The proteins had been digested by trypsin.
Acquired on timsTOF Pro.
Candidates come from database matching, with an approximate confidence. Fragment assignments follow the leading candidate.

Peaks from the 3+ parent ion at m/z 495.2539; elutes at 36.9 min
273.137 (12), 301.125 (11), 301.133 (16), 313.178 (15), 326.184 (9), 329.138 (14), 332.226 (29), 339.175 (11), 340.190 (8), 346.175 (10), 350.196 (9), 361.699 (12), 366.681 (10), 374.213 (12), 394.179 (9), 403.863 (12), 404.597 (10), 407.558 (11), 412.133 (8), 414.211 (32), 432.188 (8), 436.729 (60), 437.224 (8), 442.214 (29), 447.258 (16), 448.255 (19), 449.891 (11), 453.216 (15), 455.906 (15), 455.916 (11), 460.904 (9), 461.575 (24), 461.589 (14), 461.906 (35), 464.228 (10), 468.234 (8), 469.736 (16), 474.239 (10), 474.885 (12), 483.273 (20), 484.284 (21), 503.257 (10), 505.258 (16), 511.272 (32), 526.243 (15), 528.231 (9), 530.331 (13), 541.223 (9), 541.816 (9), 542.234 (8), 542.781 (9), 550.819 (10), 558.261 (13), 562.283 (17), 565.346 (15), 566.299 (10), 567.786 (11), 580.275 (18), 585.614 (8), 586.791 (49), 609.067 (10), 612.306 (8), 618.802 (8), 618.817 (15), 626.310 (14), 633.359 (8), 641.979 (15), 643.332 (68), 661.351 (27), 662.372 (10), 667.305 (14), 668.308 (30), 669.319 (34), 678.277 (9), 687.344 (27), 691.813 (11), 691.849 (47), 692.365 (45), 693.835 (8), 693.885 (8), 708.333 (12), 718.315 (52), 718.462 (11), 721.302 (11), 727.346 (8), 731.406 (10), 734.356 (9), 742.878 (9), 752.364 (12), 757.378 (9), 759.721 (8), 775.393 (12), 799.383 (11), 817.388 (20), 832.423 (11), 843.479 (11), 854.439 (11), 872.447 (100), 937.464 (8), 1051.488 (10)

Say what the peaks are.
273.137 y5-NH3 2+
332.226 y3
346.175 b6-H2O 2+
414.211 internal-IYH
436.729 y8 2+
447.258 y4
461.575 y12 3+
461.906 y12 3+ isotope
505.258 y9 2+
541.223 internal-PNVDD
562.283 y5
586.791 y10 2+
612.306 b5
643.332 y11 2+
661.351 y6
669.319 b12 2+
691.849 y12 2+
757.378 y7-H2O
775.393 y7
854.439 y8-H2O
872.447 y8

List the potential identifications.
1) TPIYHPNVDDKGK (firm)